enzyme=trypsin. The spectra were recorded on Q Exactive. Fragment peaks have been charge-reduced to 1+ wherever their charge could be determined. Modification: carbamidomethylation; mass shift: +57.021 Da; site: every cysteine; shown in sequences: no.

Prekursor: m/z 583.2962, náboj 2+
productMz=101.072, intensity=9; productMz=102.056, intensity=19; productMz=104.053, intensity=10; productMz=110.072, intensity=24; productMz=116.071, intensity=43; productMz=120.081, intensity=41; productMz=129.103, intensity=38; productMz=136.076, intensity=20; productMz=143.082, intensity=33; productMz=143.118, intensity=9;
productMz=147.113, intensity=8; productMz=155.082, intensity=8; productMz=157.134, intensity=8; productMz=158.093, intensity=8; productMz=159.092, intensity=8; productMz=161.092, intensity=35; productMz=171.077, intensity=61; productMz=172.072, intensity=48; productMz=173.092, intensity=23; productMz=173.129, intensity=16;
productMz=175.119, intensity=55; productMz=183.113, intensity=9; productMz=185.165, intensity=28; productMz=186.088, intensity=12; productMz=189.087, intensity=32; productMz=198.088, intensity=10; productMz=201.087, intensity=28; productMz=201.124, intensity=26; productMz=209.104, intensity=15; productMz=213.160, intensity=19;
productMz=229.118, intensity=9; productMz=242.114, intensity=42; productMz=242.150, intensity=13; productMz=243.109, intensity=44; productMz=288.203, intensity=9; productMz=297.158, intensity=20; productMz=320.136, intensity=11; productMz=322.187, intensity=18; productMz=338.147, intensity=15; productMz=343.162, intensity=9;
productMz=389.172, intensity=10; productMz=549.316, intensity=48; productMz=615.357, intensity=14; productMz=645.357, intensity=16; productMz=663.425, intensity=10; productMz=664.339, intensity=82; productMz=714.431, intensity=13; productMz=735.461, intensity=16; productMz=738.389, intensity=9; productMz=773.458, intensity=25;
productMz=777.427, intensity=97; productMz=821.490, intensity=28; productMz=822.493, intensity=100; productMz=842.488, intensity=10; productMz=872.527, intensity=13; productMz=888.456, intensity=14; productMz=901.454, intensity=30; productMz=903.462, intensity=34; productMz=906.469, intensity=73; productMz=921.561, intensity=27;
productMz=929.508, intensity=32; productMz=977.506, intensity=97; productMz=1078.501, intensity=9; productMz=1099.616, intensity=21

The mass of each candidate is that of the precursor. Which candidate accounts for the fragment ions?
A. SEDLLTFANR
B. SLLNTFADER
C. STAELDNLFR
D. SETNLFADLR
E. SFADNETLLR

STAELDNLFR, labeled C. Matching b and y ions: 1 for A, 2 for B, 8 for C, 2 for D and 2 for E.

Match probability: 0.99
Assignments: y1 at 175.119, y2 at 322.187, y4 at 549.316, y5 at 664.339, y6 at 777.427, y7 at 906.469, y8 at 977.506, b2 at 189.087, y1-NH3 at 158.093, y7-H2O at 888.456, b2-H2O at 171.077, b3-H2O at 242.114, a2 at 161.092, TA-H2O internal at 155.082, TA internal at 173.092, AE internal at 201.087, LD-CO internal at 201.124, LD internal at 229.118, LDN internal at 343.162, immonium E at 102.056, immonium F at 120.081